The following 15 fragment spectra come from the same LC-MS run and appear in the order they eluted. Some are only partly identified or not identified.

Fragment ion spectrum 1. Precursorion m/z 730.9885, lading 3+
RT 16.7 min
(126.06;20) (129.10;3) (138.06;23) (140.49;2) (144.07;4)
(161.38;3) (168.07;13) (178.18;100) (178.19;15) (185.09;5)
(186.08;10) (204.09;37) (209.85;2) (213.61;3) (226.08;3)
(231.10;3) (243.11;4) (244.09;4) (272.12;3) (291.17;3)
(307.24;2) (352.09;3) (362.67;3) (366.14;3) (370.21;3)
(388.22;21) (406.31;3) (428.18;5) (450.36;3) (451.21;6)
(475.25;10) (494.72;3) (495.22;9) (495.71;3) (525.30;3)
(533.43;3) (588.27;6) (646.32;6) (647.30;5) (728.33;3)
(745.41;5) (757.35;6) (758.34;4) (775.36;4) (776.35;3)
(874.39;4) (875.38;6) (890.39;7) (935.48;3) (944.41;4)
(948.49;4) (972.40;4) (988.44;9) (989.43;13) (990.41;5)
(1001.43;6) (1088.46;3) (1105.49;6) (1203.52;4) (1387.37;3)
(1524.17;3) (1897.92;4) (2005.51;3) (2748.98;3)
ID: GGQAHHGTQN(+0.98)PSQDQGN(+0.98)SPSGK, tentative, 45% / GGQAHHGTQ(+0.98)NPSQDQGN(+0.98)SPSGK, doubtful, 35% / GGQAHHGTQN(+0.98)PSQDQ(+0.98)GNSPSGK, doubtful, 5% / GGQAHHGTQ(+0.98)NPSQDQ(+0.98)GNSPSGK, doubtful, 5%
Positional isomers that this scan does not fully resolve.
Species: Homo sapiens; Neutral mass: 2189.944 Da
Assigned peaks (best match): 129.10 y1-H2O, 226.08 b3-NH3, 243.11 b3, 272.12 int. SPS, 291.17 y3, 370.21 y4-H2O, 388.22 y4, 428.18 int. QN(+0.98)PS, 451.21 b5, 475.25 y5, 495.22 b10++, 588.27 b6, 647.30 y7, 728.33 b8-H2O, 757.35 y8-H2O, 758.34 y8-NH3, 775.36 y8, 874.39 b9, 890.39 y9, 972.40 b10-NH3, 989.43 b10, 1001.43 y10-NH3, 1088.46 y11-NH3, 1105.49 y11

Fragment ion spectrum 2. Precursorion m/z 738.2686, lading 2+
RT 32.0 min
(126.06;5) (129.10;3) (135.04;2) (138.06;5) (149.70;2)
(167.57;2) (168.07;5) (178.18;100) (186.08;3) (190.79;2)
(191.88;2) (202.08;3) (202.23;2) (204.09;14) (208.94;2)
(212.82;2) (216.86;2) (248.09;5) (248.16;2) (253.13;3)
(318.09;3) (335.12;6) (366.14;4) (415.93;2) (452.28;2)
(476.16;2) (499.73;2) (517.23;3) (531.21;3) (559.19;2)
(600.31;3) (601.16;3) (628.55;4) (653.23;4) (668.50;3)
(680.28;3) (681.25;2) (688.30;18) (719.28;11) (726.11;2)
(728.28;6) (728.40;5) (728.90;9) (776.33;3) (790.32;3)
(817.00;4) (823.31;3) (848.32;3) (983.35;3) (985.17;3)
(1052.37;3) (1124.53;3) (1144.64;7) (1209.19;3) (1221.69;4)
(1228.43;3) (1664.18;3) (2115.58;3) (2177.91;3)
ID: EQSGEYEC(+57.02)SASND, fairly confident, 85%
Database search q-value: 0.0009; Neutral mass: 1474.523 Da
Assigned peaks: 248.09 y2, 318.09 y3-NH3, 335.12 y3, 476.16 y5-NH3, 531.21 b5, 653.23 y6, 823.31 b7, 983.35 b8, 1052.37 b9-H2O, 1228.43 b11

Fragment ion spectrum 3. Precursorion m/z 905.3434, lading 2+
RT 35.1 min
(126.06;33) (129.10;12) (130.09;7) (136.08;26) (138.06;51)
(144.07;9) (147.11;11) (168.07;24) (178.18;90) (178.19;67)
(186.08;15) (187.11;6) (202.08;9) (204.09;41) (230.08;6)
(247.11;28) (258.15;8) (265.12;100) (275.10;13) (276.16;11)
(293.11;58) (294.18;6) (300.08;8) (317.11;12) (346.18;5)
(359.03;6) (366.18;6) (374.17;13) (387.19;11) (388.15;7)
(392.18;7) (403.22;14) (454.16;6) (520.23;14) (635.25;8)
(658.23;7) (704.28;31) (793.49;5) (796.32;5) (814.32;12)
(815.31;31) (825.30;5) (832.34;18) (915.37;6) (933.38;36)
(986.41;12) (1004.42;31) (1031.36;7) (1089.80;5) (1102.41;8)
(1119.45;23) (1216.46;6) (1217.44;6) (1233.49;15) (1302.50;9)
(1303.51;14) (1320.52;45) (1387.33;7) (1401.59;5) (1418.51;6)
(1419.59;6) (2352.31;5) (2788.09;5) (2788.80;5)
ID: EYVSNDATQS(+79.97)DDEEK, confident, 98%
Species: Mus musculus; Neutral mass: 1808.672 Da
Assigned peaks: 129.10 y1-H2O, 130.09 y1-NH3, 136.08 immonium Y, 147.11 y1, 187.11 int. VS, 202.08 int. SN, 230.08 int. ND, 258.15 y2-H2O, 265.12 a2, 275.10 b2-H2O, 276.16 y2, 293.11 b2, 317.11 int. SND, 374.17 b3-H2O, 387.19 y3-H2O, 388.15 int. SNDA, 392.18 b3, 520.23 y4, 635.25 y5, 704.28 y6-H3PO4, 832.34 y7-H3PO4, 933.38 y8-H3PO4, 1004.42 y9-H3PO4, 1031.36 y8, 1102.41 y9, 1119.45 y10-H3PO4, 1217.44 y10, 1233.49 y11-H3PO4, 1320.52 y12-H3PO4, 1418.51 y12, 1419.59 y13-H3PO4

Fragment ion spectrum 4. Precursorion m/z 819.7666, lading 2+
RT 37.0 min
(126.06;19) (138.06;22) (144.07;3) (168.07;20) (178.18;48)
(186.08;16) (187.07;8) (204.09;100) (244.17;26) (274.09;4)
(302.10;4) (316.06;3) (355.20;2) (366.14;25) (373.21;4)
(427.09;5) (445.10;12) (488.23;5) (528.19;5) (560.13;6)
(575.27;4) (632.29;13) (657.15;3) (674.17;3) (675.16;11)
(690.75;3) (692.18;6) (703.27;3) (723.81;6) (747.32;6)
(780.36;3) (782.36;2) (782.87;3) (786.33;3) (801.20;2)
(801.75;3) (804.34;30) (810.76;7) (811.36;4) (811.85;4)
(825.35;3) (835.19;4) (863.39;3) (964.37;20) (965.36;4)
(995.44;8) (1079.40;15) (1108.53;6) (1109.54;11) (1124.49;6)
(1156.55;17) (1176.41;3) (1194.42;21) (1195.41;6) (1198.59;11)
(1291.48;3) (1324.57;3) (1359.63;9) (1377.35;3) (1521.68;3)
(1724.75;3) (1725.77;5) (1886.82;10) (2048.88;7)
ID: C(+39.99)DGEDDC(+57.02)GDGSDEPK, leaning, 75%
Neutral mass: 1637.519 Da
Assigned peaks: 244.17 y2, 302.10 int. DGE, 316.06 b3, 355.20 y3-H2O, 373.21 y3, 427.09 b4-H2O, 445.10 b4, 488.23 y4, 560.13 b5, 575.27 y5, 632.29 y6, 657.15 b6-H2O, 675.16 b6, 690.75 y13++, 747.32 y7, 786.33 y8-H2O, 804.34 y8, 810.76 prec-H2O++, 835.19 b7, 964.37 y9, 1079.40 y10, 1176.41 y11-H2O, 1194.42 y11, 1377.35 b13-H2O

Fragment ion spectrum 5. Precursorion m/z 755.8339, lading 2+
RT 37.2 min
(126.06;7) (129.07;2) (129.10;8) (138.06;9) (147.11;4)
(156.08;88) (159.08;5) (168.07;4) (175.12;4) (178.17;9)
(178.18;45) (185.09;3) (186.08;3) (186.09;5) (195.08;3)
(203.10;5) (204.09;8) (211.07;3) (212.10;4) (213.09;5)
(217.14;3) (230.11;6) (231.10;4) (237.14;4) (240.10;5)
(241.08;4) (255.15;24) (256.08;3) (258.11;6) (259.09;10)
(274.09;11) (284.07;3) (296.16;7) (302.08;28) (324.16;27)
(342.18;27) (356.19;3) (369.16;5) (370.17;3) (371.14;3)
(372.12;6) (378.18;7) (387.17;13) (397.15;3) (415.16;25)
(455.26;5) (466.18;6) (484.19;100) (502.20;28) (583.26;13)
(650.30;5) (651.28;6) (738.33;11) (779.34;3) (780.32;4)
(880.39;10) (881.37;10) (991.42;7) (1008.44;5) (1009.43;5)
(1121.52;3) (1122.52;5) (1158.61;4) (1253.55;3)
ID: QEMLQ(+0.98)TEGSQC(+57.02)AK, leaning, 70% / QEMLQTEGSQ(+0.98)C(+57.02)AK, doubtful, 15%
Positional isomers that this scan does not fully resolve.
Neutral mass: 1509.653 Da
Assigned peaks (best match): 129.10 y1-H2O, 147.11 y1, 230.11 a2, 240.10 b2-H2O, 241.08 b2-NH3, 258.11 b2, 371.14 b3-H2O, 372.12 b3-NH3, 378.18 y3, 650.30 y6, 779.34 y7, 880.39 y8, 991.42 y9-H2O, 1009.43 y9, 1122.52 y10, 1253.55 y11

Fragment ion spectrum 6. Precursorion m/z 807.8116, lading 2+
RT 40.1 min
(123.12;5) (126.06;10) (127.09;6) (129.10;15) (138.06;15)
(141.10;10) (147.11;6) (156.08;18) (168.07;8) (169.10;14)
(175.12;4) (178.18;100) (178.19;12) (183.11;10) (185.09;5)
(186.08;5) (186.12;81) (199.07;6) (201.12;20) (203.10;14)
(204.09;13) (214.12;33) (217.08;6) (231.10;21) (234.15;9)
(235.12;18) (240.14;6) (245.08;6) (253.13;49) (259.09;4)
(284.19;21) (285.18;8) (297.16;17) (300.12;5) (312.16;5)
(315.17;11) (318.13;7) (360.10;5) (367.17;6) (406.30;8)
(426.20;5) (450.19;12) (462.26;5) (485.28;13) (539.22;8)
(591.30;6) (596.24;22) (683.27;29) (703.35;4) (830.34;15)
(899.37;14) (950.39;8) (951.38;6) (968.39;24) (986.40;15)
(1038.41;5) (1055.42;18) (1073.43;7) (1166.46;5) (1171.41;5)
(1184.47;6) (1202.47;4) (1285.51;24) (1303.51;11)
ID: NVTESSS(+79.97)FSGGDNPH, fairly confident, 90% / NVTESS(+79.97)SFSGGDNPH, doubtful, 5%
Positional isomers that this scan does not fully resolve.
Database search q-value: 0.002; Species: Mus musculus; Neutral mass: 1613.609 Da
Assigned peaks (best match): 156.08 y1, 183.11 int. VT-H2O, 186.12 a2, 199.07 int. ES-H2O, 201.12 int. VT, 203.10 int. TE-CO, 214.12 b2, 217.08 int. ES, 231.10 int. TE, 235.12 y2-H2O, 253.13 y2, 297.16 b3-H2O, 300.12 int. TES-H2O, 315.17 b3, 318.13 int. TES, 367.17 y3, 426.20 b4-H2O, 450.19 y9-H3PO4++, 539.22 y5, 596.24 y6, 683.27 y7, 830.34 y8, 899.37 y9-H3PO4, 986.40 y10-H3PO4, 1073.43 y11-H3PO4, 1171.41 y11, 1202.47 y12-H3PO4, 1303.51 y13-H3PO4

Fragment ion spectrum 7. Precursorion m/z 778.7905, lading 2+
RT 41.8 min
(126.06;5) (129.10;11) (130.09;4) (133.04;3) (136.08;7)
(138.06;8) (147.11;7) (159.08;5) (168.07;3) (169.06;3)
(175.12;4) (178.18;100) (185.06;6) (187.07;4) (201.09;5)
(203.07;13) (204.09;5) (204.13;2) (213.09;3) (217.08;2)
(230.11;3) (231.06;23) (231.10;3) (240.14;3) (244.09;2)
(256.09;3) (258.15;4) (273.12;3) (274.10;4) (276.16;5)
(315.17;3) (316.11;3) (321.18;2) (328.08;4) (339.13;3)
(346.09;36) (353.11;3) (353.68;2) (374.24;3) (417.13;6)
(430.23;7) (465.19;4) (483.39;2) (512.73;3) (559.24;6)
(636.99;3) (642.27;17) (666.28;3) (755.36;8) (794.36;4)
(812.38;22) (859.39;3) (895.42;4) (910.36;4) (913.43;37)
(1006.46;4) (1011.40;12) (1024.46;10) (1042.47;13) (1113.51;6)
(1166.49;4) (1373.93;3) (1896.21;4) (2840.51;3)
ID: DDC(+57.02)C(+57.02)FDAN(+0.98)QPEGK, leaning, 65% / DDC(+57.02)C(+57.02)FDANQ(+0.98)PEGK, doubtful, 20%
Positional isomers that this scan does not fully resolve.
Species: Mus musculus; Neutral mass: 1555.566 Da
Assigned peaks (best match): 129.10 y1-H2O, 130.09 y1-NH3, 133.04 immonium C(cam), 147.11 y1, 203.07 a2, 204.13 y2, 231.06 b2, 315.17 y3-H2O, 430.23 y4, 859.39 y8, 1006.46 y9, 1166.49 y10

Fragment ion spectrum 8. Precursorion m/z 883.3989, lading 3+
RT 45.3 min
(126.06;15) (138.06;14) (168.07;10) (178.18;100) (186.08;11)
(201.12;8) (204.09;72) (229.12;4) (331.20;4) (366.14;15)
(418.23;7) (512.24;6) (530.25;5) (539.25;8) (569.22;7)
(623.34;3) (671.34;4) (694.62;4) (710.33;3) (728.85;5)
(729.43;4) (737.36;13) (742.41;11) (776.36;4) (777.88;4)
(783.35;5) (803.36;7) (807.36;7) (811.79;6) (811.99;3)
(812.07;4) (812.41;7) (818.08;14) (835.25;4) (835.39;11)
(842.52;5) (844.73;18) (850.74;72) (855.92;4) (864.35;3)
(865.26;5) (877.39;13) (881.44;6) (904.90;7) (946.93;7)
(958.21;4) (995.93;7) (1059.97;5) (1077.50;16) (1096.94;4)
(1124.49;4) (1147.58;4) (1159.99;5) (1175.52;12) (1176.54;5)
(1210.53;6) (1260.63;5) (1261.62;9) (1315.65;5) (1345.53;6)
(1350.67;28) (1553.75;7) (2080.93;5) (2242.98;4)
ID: DIATEKPGS(+79.97)PVKST(+79.97)PAS(+79.97)PVQSPSK, leaning, 75% / DIATEKPGS(+79.97)PVKS(+79.97)TPAS(+79.97)PVQSPSK, doubtful, 25%
Positional isomers that this scan does not fully resolve.
Species: Mus musculus; Neutral mass: 2647.175 Da
Assigned peaks (best match): 201.12 a2, 229.12 b2, 331.20 y3, 418.23 y4, 512.24 b5-H2O, 530.25 b5, 539.25 y10++, 737.36 b14-H3PO4++, 742.41 y7, 807.36 y22+++, 835.39 y15++, 850.74 prec-H3PO4+++, 877.39 prec-H2O+++, 881.44 b9-H3PO4, 904.90 b17-H3PO4++, 946.93 y18-H3PO4++, 995.93 y18++, 1059.97 y19++, 1077.50 y10, 1124.49 y20++, 1210.53 y22++, 1345.53 y12

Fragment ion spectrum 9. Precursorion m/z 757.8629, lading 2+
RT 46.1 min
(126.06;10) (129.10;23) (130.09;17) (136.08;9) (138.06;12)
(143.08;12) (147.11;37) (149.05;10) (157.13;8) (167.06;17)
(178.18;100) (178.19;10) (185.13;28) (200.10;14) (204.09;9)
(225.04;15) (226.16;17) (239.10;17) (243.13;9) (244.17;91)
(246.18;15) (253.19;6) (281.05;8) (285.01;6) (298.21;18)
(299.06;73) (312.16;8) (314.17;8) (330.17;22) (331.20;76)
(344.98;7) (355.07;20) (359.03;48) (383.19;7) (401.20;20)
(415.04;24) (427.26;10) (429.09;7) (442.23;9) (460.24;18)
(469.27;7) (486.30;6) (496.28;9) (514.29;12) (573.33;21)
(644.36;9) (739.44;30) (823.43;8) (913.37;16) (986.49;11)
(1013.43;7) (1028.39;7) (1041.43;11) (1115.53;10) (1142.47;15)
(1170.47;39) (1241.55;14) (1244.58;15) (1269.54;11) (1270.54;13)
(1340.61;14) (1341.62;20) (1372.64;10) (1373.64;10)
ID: no confident match
Neutral mass: 1513.711 Da

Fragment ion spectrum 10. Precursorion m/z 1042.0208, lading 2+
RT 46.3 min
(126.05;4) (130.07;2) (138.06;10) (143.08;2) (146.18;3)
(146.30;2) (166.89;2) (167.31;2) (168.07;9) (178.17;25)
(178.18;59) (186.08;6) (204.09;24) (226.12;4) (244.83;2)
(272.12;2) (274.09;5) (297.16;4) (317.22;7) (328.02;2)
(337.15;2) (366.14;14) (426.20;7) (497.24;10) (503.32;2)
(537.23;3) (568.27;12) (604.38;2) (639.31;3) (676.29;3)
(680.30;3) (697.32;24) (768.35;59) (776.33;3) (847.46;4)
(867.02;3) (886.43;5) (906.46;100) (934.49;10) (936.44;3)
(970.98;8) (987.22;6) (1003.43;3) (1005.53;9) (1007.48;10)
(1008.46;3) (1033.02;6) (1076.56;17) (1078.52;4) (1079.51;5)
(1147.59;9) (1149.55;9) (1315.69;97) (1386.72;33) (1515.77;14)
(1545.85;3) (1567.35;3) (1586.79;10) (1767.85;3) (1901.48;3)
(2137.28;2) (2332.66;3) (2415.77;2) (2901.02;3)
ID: AAEPQAEAPAAAASSEQSVAVK, confident, 99%
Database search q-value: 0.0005; Species: Mus musculus; Neutral mass: 2082.027 Da
Assigned peaks: 143.08 b2, 226.12 int. PQ, 272.12 b3, 297.16 int. PQA, 317.22 y3, 426.20 int. AEPQ, 497.24 b5, 503.32 y5, 568.27 b6, 697.32 b7, 768.35 b8, 847.46 y8, 906.46 y19++, 934.49 y9, 936.44 b10, 970.98 y20++, 1005.53 y10, 1007.48 b11, 1033.02 prec-H2O++, 1076.56 y11, 1078.52 b12, 1079.51 b12 isotope, 1147.59 y12, 1149.55 b13, 1315.69 y14, 1386.72 y15, 1515.77 y16, 1586.79 y17

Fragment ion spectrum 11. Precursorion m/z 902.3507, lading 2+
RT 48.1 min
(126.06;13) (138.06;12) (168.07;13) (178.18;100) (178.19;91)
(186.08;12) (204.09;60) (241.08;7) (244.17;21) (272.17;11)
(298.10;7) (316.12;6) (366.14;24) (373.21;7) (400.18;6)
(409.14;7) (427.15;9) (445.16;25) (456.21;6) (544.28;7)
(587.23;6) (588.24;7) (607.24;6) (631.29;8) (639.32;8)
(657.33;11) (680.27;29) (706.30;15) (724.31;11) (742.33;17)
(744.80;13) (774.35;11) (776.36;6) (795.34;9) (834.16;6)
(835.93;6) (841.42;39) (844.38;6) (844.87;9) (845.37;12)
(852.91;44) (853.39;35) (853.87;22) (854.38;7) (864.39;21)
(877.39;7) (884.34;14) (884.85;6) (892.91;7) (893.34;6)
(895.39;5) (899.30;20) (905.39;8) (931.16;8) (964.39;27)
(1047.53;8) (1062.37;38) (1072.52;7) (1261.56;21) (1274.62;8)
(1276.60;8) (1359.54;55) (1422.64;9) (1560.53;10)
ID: EGEEPTVYS(+79.97)DDEEPK, leaning, 75%
Neutral mass: 1802.687 Da
Assigned peaks: 244.17 y2, 298.10 b3-H2O, 316.12 b3, 373.21 y3, 427.15 b4-H2O, 445.16 b4, 631.29 y11-H3PO4++, 680.27 y11++, 724.31 b7-H2O, 742.33 b7, 744.80 y12++, 877.39 a8, 893.34 prec-H2O++, 899.30 y7, 905.39 b8, 964.39 y8-H3PO4, 1062.37 y8, 1261.56 y11-H3PO4, 1359.54 y11, 1560.53 b13

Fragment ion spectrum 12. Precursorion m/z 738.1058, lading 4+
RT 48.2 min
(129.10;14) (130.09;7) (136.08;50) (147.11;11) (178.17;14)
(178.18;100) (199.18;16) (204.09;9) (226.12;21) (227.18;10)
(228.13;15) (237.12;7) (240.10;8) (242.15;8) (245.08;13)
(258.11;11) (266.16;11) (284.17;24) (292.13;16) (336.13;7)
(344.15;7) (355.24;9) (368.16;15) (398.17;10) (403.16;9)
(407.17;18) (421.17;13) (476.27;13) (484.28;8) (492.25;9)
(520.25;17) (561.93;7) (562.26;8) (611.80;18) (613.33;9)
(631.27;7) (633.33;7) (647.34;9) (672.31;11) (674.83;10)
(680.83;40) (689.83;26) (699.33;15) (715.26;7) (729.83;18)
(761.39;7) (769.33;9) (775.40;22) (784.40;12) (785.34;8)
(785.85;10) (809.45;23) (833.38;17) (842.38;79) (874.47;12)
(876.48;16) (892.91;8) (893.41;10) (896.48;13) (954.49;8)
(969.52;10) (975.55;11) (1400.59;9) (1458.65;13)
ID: ILQEYQVQYTPQGDSDDGKGNQ(+0.98)TVHK, leaning, 70% / ILQEYQVQYTPQGDSDDGKGN(+0.98)QTVHK, doubtful, 25%
Positional isomers that this scan does not fully resolve.
Species: Mus musculus; Neutral mass: 2948.394 Da
Assigned peaks (best match): 129.10 y1-H2O, 130.09 y1-NH3, 136.08 immonium Y, 147.11 y1, 199.18 a2, 227.18 b2, 266.16 y2-H2O, 284.17 y2, 355.24 b3, 398.17 int. PQGD, 403.16 int. QEY-H2O, 421.17 int. QEY, 484.28 b4, 561.93 y16+++, 562.26 y16+++ isotope, 613.33 y5, 647.34 b5, 729.83 y14++, 775.40 b6, 784.40 y7, 785.34 y15-NH3++, 785.85 y15-NH3++ isotope, 833.38 y16-H2O++, 842.38 y16++, 874.47 b7, 892.91 y17++, 893.41 y17++ isotope, 969.52 y9, 1458.65 y14

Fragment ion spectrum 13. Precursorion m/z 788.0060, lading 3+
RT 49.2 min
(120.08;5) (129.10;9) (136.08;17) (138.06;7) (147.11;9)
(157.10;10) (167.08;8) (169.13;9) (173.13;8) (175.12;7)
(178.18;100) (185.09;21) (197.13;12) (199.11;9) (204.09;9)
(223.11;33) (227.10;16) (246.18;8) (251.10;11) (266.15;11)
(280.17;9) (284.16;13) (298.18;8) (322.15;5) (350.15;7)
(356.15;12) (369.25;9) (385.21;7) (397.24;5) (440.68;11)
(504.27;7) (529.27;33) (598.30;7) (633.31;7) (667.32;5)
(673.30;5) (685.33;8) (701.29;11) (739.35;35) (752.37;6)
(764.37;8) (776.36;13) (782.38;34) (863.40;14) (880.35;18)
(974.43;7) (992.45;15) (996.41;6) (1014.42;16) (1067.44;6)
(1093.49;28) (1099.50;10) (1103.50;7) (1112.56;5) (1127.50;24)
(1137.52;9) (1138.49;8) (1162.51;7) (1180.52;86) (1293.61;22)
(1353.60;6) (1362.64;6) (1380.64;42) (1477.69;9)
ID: SYTPDHPSELPEEPSS(+79.97)PQER, fairly confident, 95%
Species: Mus musculus; Neutral mass: 2360.996 Da
Assigned peaks: 136.08 immonium Y, 175.12 y1, 223.11 a2, 251.10 b2, 322.15 int. HPS, 350.15 int. PDH, 356.15 int. PEE, 440.68 y7++, 529.27 y4, 598.30 y5-H3PO4, 673.30 a6, 685.33 y6-H3PO4, 701.29 b6, 782.38 y7-H3PO4, 880.35 y7, 996.41 b9-H2O, 1014.42 b9, 1099.50 a10, 1127.50 b10, 1137.52 y10-H3PO4, 1353.60 b12

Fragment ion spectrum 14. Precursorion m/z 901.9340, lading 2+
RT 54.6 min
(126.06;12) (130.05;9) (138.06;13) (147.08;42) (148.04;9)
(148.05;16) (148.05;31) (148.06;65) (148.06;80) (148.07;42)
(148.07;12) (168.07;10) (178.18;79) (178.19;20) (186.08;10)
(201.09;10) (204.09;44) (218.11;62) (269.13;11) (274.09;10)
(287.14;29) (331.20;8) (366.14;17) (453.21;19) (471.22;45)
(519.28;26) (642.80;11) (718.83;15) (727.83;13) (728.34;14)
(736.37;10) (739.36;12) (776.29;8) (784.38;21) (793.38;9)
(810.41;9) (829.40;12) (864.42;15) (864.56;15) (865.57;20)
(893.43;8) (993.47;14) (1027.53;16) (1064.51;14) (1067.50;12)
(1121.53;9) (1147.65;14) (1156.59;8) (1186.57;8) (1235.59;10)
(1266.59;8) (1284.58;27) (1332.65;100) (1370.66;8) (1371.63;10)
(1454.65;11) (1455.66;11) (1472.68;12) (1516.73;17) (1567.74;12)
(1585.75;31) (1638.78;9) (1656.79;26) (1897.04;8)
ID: ASQPSPPAQEAGYSTLAQ, confident, 99%
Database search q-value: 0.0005; Species: Mus musculus; Neutral mass: 1801.853 Da
Assigned peaks: 130.05 y1-NH3, 147.08 y1, 201.09 y2-NH3, 218.11 y2, 269.13 b3-H2O, 287.14 b3, 331.20 y3, 453.21 b5-H2O, 471.22 b5, 519.28 y5, 736.37 b8, 739.36 y7, 793.38 y8-NH3, 810.41 y8, 864.42 b9, 893.43 prec-NH3++, 993.47 b10, 1064.51 b11, 1067.50 y10, 1121.53 b12, 1235.59 y12, 1266.59 b13-H2O, 1284.58 b13, 1332.65 y13, 1454.65 b15-H2O, 1455.66 b15-H2O isotope, 1472.68 b15, 1516.73 y15, 1567.74 b16-H2O, 1585.75 b16, 1638.78 b17-H2O, 1656.79 b17

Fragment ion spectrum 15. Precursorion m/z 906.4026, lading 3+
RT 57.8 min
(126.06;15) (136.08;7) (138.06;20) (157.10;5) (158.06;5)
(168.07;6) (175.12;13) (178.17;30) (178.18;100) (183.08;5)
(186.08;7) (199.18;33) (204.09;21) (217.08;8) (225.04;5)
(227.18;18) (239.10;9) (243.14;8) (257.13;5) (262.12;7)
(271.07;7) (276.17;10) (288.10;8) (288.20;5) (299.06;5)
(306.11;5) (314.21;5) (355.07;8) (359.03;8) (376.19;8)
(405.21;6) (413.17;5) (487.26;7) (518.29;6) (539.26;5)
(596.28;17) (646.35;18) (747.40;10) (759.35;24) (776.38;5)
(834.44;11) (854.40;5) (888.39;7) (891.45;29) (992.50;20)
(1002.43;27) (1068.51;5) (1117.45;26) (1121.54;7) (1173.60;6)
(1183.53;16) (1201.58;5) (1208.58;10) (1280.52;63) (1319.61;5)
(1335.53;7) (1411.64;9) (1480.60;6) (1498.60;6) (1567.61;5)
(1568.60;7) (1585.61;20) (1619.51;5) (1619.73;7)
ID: S(+79.97)DISERPSVDDVESETGSTGALETR, tentative, 50% / SDIS(+79.97)ERPSVDDVESETGSTGALETR, doubtful, 30% / SDISERPS(+79.97)VDDVESETGSTGALETR, doubtful, 20%
Positional isomers that this scan does not fully resolve.
Neutral mass: 2716.186 Da
Assigned peaks (best match): 175.12 y1, 276.17 y2, 405.21 y3, 518.29 y4, 596.28 y12-NH3++, 646.35 y6, 747.40 y7, 834.44 y8, 854.40 b8-H3PO4, 891.45 y9, 992.50 y10, 1121.54 y11, 1183.53 b11-H3PO4, 1208.58 y12, 1319.61 y13-H2O, 1411.64 b13-H3PO4

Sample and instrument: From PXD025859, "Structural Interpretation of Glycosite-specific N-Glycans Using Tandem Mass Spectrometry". The study develops StrucGP, an algorithm for interpreting site-specific N-glycan structures on intact glycopeptides from tandem mass spectra. Intact glycopeptides from mouse brain, Drosophila cells and a mixture of four standard glycoproteins were analysed, using different combinations of desalting and enrichment columns and exoglycosidase digestions (sialidase, fucosidase, hexosaminidase, galactosidase) to validate the structure assignments. Experimental condition: organism: Mus musculus; material: brain; treatment: fucosidase. Digestion was done with trypsin. Setup: Orbitrap Fusion Lumos, HCD.